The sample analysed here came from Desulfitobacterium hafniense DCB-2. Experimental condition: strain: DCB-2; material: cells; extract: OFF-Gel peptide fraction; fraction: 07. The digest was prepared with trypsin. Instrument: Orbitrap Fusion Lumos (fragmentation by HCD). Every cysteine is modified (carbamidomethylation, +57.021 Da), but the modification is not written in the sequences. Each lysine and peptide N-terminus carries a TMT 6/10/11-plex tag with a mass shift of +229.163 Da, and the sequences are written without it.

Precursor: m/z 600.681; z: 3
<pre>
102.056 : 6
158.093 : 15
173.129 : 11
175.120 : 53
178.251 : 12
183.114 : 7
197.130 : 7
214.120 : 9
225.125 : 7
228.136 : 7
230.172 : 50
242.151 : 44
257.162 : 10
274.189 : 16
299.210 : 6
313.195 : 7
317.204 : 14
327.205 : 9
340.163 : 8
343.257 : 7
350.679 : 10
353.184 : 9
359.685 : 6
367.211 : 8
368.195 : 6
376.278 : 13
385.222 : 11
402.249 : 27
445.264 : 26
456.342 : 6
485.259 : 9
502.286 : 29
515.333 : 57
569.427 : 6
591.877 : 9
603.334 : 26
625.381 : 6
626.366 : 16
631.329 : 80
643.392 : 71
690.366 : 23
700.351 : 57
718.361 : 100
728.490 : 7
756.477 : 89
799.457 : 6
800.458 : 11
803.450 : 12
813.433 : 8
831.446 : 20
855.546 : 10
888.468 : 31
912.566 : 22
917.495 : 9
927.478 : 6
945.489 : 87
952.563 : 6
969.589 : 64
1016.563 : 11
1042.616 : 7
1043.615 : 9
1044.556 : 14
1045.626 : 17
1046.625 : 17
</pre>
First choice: SQGESLGGVLQIQVR
Confidence in the match: almost certain, 99%
Intensity explained: 84%; Bond coverage: 14 of 14; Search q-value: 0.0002; From protein: Chorismate synthase (aroC, B8FQ92); Order not fixed by the main ion series: none
Fragment annotation: Imm-E (102.056) | y(1)-NH3 (158.093) | y(1) (175.120) | internal GGV (214.120) | internal QV (228.136) | whole tag (230.172) | internal LQ (242.151) | y(2)-NH3 (257.162) | y(2) (274.189) | b(1) (317.204) | internal LGGV (327.205) | y(3)-NH3 (385.222) | y(3) (402.249) | b(2) (445.264) | b(3)-NH3 (485.259) | b(3) (502.286) | y(4) (515.333) | a(4) (603.334) | y(5)-NH3 (626.366) | b(4) (631.329) | y(5) (643.392) | a(5) (690.366) | b(5)-H2O (700.351) | b(5) (718.361) | y(6) (756.477) | a(6) (803.450) | b(6)-H2O (813.433) | b(6) (831.446) | y(7) (855.546) | b(7) (888.468) | y(8) (912.566) | a(8) (917.495) | b(8)-H2O (927.478) | b(8) (945.489) | y(9)-NH3 (952.563) | y(9) (969.589) | a(9) (1016.563) | b(9) (1044.556)